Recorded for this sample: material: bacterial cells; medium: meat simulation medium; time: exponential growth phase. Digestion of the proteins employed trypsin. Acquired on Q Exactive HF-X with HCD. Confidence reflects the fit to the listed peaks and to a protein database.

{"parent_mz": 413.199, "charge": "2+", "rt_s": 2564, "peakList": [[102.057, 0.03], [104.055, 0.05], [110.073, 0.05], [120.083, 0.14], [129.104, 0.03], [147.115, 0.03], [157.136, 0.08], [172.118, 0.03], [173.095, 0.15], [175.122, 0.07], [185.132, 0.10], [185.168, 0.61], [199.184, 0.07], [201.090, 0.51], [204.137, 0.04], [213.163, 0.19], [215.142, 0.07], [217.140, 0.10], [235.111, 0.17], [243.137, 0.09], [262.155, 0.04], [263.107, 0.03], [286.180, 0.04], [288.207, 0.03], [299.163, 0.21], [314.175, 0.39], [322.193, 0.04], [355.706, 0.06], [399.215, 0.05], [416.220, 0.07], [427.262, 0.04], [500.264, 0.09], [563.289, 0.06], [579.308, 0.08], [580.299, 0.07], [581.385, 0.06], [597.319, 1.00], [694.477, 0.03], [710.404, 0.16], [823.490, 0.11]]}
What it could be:
1. DFFPDGK [highly likely]
PTMs: none; Theoretical neutral mass: 824.3705 Da; Matched intensity: 11%; Backbone bonds with an ion: 4 of 6; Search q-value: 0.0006; Precursor neutral mass: 824.383 Da
Interpreted peaks:
| m/z | ion |
|---|---|
| 147.115 | y1 |
| 204.137 | y2 |
| 416.220 | y4 |
| 563.289 | y5 |
| 263.107 | b2 |
| 129.104 | y1-H2O |
| 235.111 | a2 |
| 120.083 | imm(F) |
Probably co-isolated: VLAELLPTHSR, 3+, precursor 412.58. Ions: y1 175.122, b2 213.163, y2 262.155, y3 399.215, y4 500.264, y5 597.319, y6 710.404, y7 823.490